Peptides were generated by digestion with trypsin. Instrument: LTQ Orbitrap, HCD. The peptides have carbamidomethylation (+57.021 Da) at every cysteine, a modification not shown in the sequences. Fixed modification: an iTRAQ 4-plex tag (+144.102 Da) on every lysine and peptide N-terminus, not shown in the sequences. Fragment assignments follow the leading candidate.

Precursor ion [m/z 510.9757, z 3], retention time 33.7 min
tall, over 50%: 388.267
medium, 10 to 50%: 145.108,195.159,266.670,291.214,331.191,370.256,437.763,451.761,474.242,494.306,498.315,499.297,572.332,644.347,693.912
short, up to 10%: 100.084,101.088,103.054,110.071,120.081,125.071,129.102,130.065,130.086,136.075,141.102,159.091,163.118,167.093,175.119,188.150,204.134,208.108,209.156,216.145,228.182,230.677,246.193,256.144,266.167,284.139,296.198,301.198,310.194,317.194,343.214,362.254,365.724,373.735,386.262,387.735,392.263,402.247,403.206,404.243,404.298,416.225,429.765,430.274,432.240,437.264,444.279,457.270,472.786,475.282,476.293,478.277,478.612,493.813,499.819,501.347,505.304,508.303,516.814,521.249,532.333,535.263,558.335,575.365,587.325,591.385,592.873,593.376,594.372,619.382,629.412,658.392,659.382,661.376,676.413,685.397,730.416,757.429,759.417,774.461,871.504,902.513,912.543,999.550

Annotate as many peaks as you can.
291.214: y1 +K, 388.267: y2 +P, 629.412: y4 +IQ, 912.543: y6 +PW, 592.873: y7++ +K, 658.392: y8++ +M, 216.145: b1 +A, 619.382: b3 +MK, 310.194: b3++, 902.513: b5 +PW, 451.761: b5++, 508.303: b6++ +I, 572.332: b7++ +Q, 370.256: y2-H2O, 498.315: y3-H2O, 499.297: y3-NH3, 188.150: a1, 591.385: a3, 505.304: precursor-NH3+++, 159.091: Imm-W, 145.108: intact tag, 593.376: y7++ isotope

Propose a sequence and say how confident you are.
AMKPWIQPK, firm, 99%

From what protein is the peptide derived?
Alpha-S2-casein (CSN1S2, P02663, Bos taurus), residues 204 to 212.

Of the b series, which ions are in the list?
b1, b3, b5, b6 and b7.